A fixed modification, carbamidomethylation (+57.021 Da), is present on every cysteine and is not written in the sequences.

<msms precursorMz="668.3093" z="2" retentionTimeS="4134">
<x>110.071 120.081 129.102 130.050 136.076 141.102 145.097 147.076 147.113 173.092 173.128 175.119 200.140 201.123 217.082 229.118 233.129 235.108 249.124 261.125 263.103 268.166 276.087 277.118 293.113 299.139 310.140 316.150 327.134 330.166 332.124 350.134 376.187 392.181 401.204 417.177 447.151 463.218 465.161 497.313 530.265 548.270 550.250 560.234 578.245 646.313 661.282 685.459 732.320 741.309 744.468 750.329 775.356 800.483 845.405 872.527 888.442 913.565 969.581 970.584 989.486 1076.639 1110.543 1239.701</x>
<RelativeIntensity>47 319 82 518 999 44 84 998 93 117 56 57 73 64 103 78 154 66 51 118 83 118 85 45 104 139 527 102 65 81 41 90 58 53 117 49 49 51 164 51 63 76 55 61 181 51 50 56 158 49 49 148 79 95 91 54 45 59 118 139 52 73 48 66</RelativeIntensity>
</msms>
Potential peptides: {"ATIDFSDIYYQ": "99%"}
Mods: none
Precursor error: +0.7 ppm
Matched intensity: 69%
Observed mass: 1334.604 Da
Assigned peaks: 147.08 -> y1 +Q; 310.14 -> y2 +Y; 173.09 -> b2 +AT; 401.20 -> b4 +ID; 548.27 -> b5 +F; 750.33 -> b7 +SD; 130.05 -> y1-NH3; 293.11 -> y2-NH3; 268.17 -> b3-H2O; 530.27 -> b5-H2O; 732.32 -> b7-H2O; 845.41 -> b8-H2O; 145.10 -> a2; 201.12 -> int. ID-CO; 229.12 -> int. ID; 235.11 -> int. FS; 263.10 -> int. DF; 299.14 -> int. YY-CO; 316.15 -> int. SDI; 327.13 -> int. YY; 330.17 -> int. TID; 332.12 -> int. DFS-H2O; 350.13 -> int. DFS; 376.19 -> int. IDF; 392.18 -> int. DIY; 463.22 -> int. IDFS; 465.16 -> int. DFSD; 120.08 -> Imm-F; 136.08 -> Imm-Y

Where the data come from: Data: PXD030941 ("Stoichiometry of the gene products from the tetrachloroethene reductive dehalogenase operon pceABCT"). The peptides come from proteins digested with trypsin. Instrument used: Orbitrap Exploris 480.